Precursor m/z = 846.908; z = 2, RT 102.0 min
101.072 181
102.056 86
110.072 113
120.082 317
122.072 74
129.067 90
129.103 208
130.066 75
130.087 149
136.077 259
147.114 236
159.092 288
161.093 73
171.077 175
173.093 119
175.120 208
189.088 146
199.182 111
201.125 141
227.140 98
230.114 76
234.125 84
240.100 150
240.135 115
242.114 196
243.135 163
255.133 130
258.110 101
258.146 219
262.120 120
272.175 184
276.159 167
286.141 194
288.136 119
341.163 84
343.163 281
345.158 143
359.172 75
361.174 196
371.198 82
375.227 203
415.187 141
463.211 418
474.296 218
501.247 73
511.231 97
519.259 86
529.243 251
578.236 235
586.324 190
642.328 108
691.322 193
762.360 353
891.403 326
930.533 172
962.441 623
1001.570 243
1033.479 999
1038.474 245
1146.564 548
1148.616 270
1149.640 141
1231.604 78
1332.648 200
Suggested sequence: STATWLAAEAIDQC(cam)R (prob. 99%)
Modified residues: carbamidomethylation on C14; Chemical formula: C71H113N21O25S; Theoretical neutral mass: 1691.7937 Da; Intensity explained: 52%; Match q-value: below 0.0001; Protein: Acyl-coenzyme A oxidase (POX1-3, Q5AJD9); Taxon: Candida albicans; Neutral mass: 1691.801 Da; Stretches of unproven order: S1-T2, A3-T4, Q13-C14
Peak labels:
mz,ion
175.120,y1
463.211,y3
578.236,y4
691.322,y5
762.360,y6
891.403,y7
962.441,y8
1033.479,y9
1146.564,y10
1332.648,y11
189.088,b2
361.174,b4
171.077,b2-H2O
242.114,b3-H2O
343.163,b4-H2O
529.243,b5-H2O
642.328,b6-H2O
161.093,a2
173.093,int TA
288.136,int TW
341.163,int ATW-H2O
359.172,int ATW
101.072,Imm-Q
102.056,Imm-E
159.092,Imm-W
Another precursor seems to contribute: GDLEQFATQNIVVEK, charge 2, m/z 845.94; its peaks: y1 147.114, y2 276.159, b3 286.141, y3 375.227, b4 415.187, y4 474.296, y8 930.533, y9 1001.570

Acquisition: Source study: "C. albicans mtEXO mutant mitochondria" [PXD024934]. Biological source: Candida albicans. Sample details: material: isolated mitochondria; extract: FASP trypsin digest. The digestion used trypsin. Setup: LTQ Orbitrap Elite, HCD.